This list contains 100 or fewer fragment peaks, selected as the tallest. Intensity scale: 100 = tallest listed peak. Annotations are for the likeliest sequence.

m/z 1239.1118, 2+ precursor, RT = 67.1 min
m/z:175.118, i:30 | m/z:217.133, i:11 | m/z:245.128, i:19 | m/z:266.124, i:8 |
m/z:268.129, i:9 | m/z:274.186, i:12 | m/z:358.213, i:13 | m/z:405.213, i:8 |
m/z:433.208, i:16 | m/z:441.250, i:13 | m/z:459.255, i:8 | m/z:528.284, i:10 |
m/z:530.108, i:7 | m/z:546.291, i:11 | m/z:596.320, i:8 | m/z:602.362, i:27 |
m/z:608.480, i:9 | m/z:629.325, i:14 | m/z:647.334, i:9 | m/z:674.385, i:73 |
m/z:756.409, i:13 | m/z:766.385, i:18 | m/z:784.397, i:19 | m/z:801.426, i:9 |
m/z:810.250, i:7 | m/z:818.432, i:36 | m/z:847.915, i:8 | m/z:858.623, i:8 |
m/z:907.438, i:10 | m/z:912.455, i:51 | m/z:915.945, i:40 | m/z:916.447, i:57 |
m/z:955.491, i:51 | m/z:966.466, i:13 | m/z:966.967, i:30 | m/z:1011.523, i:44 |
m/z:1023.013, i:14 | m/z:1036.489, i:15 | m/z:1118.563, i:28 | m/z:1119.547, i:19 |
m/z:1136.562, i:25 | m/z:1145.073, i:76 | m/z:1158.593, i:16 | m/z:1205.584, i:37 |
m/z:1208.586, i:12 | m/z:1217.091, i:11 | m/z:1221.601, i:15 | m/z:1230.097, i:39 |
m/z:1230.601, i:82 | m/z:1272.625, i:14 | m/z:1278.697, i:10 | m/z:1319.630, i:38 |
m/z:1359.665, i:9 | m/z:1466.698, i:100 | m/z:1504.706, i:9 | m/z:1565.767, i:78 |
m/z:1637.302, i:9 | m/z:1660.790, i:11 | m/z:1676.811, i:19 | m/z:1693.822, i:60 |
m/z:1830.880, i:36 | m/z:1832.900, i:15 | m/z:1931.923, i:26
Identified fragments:
y1 +R	175.12
y2 +V	274.19
y5 +TNI	602.36
y7 +SE	818.43
y8 +H	955.49
y9 +Y	1118.56
y10 +S	1205.58
y11 +N	1319.63
y12 +F	1466.70
y13 +V	1565.77
y14 +Q	1693.82
y15 +H	1830.88
y15++	915.95
y16 +T	1931.92
y16++	966.47
y17++ +L	1023.01
y19++ +PF	1145.07
b4	433.21
b5 +L	546.29
b6 +T	647.33
b7 +H	784.40
b8 +Q	912.46
b9 +V	1011.52
b10 +F	1158.59
b11 +N	1272.63
b12 +S	1359.67
y14-NH3	1676.81
y15-NH3++	907.44
y19-NH3++	1136.56
b3-H2O	268.13
b5-H2O	528.28
b6-H2O	629.33
b7-H2O	766.39
b13-H2O	1504.71
a4	405.21
prec-H2O++	1230.10
prec-NH3++	1230.60
int(PF-CO)	217.13
int(PF)	245.13
int(HQ)	266.12
int(PFL)	358.21
int(PFLTH)	596.32
y15++ iso1	916.45
y16++ iso1	966.97
Leading candidate: TSPFLTHQVFNSYHSETNIVR
P(correct): 99%
Modified residues: none
Molecular formula: C111H165N31O34
Monoisotopic mass: 2476.2135 Da
Precursor error: -1.8 ppm
Matched intensity: 83%
Bond coverage: 15 of 20
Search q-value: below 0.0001
Taxon: Homo sapiens
Measured neutral mass: 2476.209 Da

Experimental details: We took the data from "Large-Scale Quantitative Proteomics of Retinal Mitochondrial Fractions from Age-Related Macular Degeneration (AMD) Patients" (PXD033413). Sample organism: Homo sapiens. Conditions of this sample: material: retinal pigment epithelium, organelle-enriched fraction; clinical group: no AMD (Minnesota Grading System stage 1). For digestion, trypsin was used. The data come from Orbitrap Fusion Lumos.